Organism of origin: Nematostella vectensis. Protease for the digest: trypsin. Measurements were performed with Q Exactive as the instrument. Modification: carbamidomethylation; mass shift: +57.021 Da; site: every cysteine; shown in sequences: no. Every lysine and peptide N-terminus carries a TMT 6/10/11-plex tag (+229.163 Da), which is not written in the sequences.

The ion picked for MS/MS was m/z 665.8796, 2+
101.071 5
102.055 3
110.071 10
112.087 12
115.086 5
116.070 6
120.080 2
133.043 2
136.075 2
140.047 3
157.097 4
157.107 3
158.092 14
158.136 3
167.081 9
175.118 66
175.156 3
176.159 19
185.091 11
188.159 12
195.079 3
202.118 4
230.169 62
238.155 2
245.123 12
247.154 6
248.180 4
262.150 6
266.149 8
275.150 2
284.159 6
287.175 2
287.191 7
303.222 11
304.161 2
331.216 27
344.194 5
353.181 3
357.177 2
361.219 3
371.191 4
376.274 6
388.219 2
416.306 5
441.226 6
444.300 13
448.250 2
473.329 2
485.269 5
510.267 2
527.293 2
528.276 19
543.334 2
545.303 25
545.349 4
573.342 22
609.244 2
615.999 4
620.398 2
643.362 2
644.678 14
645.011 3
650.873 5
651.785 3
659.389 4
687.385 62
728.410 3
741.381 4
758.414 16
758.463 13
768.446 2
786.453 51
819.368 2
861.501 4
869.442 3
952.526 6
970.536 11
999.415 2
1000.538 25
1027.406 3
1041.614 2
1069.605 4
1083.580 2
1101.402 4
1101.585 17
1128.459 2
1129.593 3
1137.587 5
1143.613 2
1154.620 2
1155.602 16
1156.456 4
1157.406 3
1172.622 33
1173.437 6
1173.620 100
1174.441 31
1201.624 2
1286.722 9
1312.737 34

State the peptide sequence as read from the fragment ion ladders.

The precursor at m/z 665.8796, charge 2+, has a neutral mass of 1329.745 Da.

y series read C-terminus first; origin at water plus a proton (19.018):
y1 175.118: +156.100 = R
y2 262.150: +87.032 = S
y3 361.219: +99.069 = V
y4 448.250: +87.031 = S
y5 545.303: +97.053 = P
y7 758.414: +213.111 = perhaps G + R, or N + V (order unknown)
y9 1000.538: +242.124 = perhaps E + L/I (order unknown)
Spacing between the final y ion and MH+: 330.21 = T with the terminal +229.16

b ions, from the N-terminus, starting at a proton (1.007):
b1 331.216: +330.209 = T with the terminal +229.16
b2 444.300: +113.084 = L/I
b3 573.342: +129.042 = E
b4 687.385: +114.043 = N
b5 786.453: +99.068 = V
b7 970.536: +184.083 = perhaps P + S (order unknown)
b8 1069.605: +99.069 = V
From: last b ion; to: whole peptide (MH+ - H2O); difference: 243.14 = perhaps R + S (order unknown)

The peptide in the match is TLENVPSVSR, at 1329.746 Da by calculation. These steps cannot tell L from I.

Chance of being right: 99%
Fragment matches: immonium E at 102.055 | immonium R-17 at 112.087 | internal PS-28 at 157.097 | y(1)-18 at 157.107 | y(1)-17 at 158.092 | internal PS-18 at 167.081 | y(1) at 175.118 | internal PS at 185.091 | tag ion at 230.169 | y(2)-17 at 245.123 | y(2) at 262.150 | internal VPS-18 at 266.149 | internal VPS at 284.159 | a(1) at 303.222 | b(1) at 331.216 | y(3)-17 at 344.194 | internal LEN at 357.177 | y(3) at 361.219 | internal PSVS at 371.191 | a(2) at 416.306 | b(2) at 444.300 | y(4) at 448.250 | y(5)-18 at 527.293 | y(5)-17 at 528.276 | y(5) at 545.303 | a(3) at 545.349 | b(3) at 573.342 | a(4) at 659.389 | b(4) at 687.385 | y(7)-17 at 741.381 | y(7) at 758.414 | a(5) at 758.463 | b(5)-18 at 768.446 | b(5) at 786.453 | y(8)-18 at 869.442 | b(7)-18 at 952.526 | b(7) at 970.536 | y(9) at 1000.538 | a(8) at 1041.614 | b(8) at 1069.605